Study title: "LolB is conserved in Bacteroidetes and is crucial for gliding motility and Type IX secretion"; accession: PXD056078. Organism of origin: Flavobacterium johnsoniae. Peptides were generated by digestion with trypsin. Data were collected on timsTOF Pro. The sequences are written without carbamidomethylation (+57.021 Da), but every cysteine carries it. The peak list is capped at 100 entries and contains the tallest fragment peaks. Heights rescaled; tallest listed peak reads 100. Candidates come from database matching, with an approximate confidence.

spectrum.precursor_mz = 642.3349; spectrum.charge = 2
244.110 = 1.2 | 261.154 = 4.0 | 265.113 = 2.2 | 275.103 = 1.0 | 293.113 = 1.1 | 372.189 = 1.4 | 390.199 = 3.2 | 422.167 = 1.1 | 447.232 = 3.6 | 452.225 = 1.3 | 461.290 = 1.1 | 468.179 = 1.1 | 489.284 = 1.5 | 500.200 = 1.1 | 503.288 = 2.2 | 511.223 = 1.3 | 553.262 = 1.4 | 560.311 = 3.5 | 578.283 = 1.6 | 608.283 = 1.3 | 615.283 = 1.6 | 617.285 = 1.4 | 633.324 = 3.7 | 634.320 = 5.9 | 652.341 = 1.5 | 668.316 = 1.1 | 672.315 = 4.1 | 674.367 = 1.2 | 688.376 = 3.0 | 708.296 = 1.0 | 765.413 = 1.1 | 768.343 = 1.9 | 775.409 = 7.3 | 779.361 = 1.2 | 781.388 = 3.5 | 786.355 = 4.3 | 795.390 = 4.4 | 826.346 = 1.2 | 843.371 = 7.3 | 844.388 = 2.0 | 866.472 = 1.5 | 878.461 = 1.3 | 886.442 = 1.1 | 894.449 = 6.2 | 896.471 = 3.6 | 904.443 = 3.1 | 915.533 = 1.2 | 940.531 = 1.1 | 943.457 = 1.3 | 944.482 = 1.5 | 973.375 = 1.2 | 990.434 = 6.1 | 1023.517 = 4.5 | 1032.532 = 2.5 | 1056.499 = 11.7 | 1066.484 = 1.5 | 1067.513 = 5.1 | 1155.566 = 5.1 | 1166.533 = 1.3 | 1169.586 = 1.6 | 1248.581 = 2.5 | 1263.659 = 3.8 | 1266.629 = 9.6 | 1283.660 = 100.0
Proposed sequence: KVNFYEIENK
Match confidence: firm
Theoretical neutral mass: 1282.6558 Da; Precursor error: -0.4 ppm; Share of listed intensity explained: 55%; Cleavages seen: 7 of 9; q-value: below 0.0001; Species: Flavobacterium johnsoniae
What each peak is: y_2 (261.154); y_3-H2O (372.189); y_3 (390.199); a_4 (461.290); b_4 (489.284); y_4 (503.288); y_9++ (578.283); prec-H2O++ (633.324); b_5 (652.341); b_6 (781.388); y_6 (795.390); b_8 (1023.517); y_8 (1056.499); y_9 (1155.566); prec (1283.660)
Apparently also in the isolation window: EYFGNGYNYR (2+), giving b_2 (293.113); y_3 (452.225); y_5 (672.315); y_6 (786.355); y_7 (843.371)